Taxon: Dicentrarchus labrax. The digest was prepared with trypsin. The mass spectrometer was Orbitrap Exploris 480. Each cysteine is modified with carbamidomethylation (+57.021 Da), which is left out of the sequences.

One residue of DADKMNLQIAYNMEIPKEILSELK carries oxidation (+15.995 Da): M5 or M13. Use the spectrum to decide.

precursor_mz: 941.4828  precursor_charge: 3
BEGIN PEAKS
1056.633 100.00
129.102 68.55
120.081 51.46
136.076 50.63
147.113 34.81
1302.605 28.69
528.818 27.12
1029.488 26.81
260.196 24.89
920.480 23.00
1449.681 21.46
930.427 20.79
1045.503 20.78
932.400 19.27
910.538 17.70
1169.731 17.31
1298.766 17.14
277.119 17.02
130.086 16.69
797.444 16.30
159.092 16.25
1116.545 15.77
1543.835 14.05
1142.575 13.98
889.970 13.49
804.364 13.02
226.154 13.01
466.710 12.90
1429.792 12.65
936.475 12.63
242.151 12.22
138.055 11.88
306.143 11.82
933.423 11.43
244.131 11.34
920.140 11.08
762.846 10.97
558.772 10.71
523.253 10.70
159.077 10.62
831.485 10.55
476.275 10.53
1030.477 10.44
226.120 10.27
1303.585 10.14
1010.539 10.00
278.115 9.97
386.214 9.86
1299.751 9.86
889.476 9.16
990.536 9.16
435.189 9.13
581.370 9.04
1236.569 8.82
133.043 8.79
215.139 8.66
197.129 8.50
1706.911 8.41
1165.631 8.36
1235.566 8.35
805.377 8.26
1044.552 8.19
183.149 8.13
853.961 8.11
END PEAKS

The modified site is M5, giving DADKM[Oxidation]NLQIAYNMEIPKEILSELK. What is seen for b8+ at 932.400, b9+ at 1045.503 and b10+ at 1116.545 fits M5 and does not fit M13.

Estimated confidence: 99%
Peak annotations: 129.102: y1-H2O+, 130.086: y1-NH3+, 136.076: immonium Y, 147.113: y1+, 159.077: a2+, 226.154: int(PK), 242.151: int(LQ), 244.131: int(DK), 260.196: y2+, 278.115: int(YN), 466.710: b8++, 476.275: y4+, 523.253: b9++, 528.818: y9++, 558.772: b10++, 581.370: int(PKEIL), 762.846: b13++, 804.364: b7+, 831.485: y7+, 853.961: y14++, 889.476: y15++, 889.970: y15++ iso1, 932.400: b8+, 1045.503: b9+, 1056.633: y9+, 1116.545: b10+, 1169.731: y10+, 1298.766: y11+, 1429.792: y12+, 1543.835: y13+, 1706.911: y14+
Probably co-isolated: SAFEFCIVNYEDYVK [z=2] - 306.143: b3+, 435.189: b4+, 930.427: y7+, 1029.488: y8+, 1142.575: y9+, 1302.605: y10+, 1449.681: y11+